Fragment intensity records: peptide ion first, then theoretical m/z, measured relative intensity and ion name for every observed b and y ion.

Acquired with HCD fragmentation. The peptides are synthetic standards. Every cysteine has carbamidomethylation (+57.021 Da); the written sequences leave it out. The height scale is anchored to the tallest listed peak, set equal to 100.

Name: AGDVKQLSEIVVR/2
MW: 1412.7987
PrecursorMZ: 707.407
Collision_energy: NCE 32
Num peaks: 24
129.066 2 b2
175.119 17 y1
244.093 57 b3
274.187 5 y2
343.161 18 b4
373.256 8 y3
471.256 5 b5
486.340 11 y4
536.330 33 y9++
585.864 19 y10++
599.315 21 b6
615.382 9 y5
643.377 4 y11++
671.888 6 y12++
702.414 50 y6
712.399 9 b7
799.431 2 b8
815.499 61 y7
928.473 3 b9
943.557 100 y8
1041.557 2 b10
1071.652 39 y9
1140.626 2 b11
1239.694 1 b12

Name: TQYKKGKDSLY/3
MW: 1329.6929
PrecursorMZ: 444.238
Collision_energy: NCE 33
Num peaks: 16
182.081 100 y1
230.114 47 b2
295.165 4 y2
393.177 3 b3
405.721 1 y7++
417.745 3 b7++
469.769 4 y8++
475.259 4 b8++
518.775 8 b9++
521.272 3 b4
551.301 9 y9++
575.317 16 b10++
615.330 3 y10++
682.341 8 y6
810.436 15 y7
938.531 3 y8

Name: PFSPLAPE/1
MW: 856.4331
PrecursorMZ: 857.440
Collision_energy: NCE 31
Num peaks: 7
245.113 71 y2
316.150 27 y3
332.160 100 b3
429.213 10 b4
526.287 39 y5
542.297 38 b5
613.334 81 b6

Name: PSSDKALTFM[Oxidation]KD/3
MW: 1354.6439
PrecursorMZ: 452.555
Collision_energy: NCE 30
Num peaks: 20
134.045 46 y1
185.092 42 b2
258.127 7 b5++
262.140 81 y2
272.124 10 b3
278.625 6 y4++
293.645 36 b6++
350.187 20 b7++
387.151 39 b4
409.175 54 y3
485.257 12 y8++
515.246 33 b5
556.244 48 y4
586.283 69 b6
629.803 92 y11++
657.291 100 y5
699.367 10 b7
770.375 36 y6
800.415 6 b8
841.412 19 y7